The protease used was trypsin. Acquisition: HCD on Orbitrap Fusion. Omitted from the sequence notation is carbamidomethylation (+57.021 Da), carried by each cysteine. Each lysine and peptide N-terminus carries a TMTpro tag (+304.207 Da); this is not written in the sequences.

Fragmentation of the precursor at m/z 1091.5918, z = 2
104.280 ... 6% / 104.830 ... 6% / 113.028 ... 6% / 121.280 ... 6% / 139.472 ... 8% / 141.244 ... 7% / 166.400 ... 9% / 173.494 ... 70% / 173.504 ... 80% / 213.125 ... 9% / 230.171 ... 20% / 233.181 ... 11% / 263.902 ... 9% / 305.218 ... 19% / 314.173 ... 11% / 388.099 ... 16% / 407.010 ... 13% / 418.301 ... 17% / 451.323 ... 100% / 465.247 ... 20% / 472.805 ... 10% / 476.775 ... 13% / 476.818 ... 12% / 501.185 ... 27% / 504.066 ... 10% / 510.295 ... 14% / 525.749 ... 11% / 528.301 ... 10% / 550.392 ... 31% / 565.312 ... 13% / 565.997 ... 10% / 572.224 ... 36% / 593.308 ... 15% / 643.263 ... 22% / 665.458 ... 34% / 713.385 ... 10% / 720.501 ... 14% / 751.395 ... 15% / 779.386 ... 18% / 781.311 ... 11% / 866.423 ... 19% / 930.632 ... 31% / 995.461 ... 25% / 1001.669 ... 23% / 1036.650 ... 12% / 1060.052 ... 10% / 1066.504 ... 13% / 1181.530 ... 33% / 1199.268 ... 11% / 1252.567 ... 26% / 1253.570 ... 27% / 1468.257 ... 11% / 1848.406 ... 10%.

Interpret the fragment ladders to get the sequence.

The 2+ precursor at m/z 1091.5918 corresponds to a neutral mass of 2181.169 Da.

y series, C-terminal end first, starting from the mass of water plus a proton (19.018):
y1 451.323: +432.305 = K(+304.21)
y2 550.392: +99.069 = V
y4 720.501: +170.109 = a gap that may be A + V, or G + L/I (this step gives no order)
y6 930.632: +210.131 = a gap that may be L/I + P (this step gives no order)
y7 1001.669: +71.037 = A
MH+ exceeds the last y ion by 1180.51, corresponding to an unread stretch

b series read N-terminus first; origin at a proton (1.007):
b1 465.247: +464.240 = C(+57.02) with the terminal +304.21
b2 593.308: +128.061 = Q
b3 779.386: +186.078 = W
b4 866.423: +87.037 = S
b5 995.461: +129.038 = E
b6 1066.504: +71.043 = A
b7 1181.530: +115.026 = D
b8 1252.567: +71.037 = A

What the steps support is CQWSEADA(210.131 Da)(170.109 Da)VK; they leave the rest open.

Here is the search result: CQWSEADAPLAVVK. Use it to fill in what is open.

PL weighs 210.137, for the gap of 210.131.
AV weighs 170.106, for the gap of 170.109.
Calculated mass 2181.175 Da; observed 2181.169 Da.

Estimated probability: 99%
Matched peaks: 451.323: y1, 550.392: y2, 720.501: y4, 930.632: y6, 1001.669: y7, 465.247: b1, 593.308: b2, 779.386: b3, 866.423: b4, 995.461: b5, 1066.504: b6, 1181.530: b7, 1252.567: b8, 565.312: a2, 751.395: a3, 305.218: tag ion, 1253.570: b8 isotope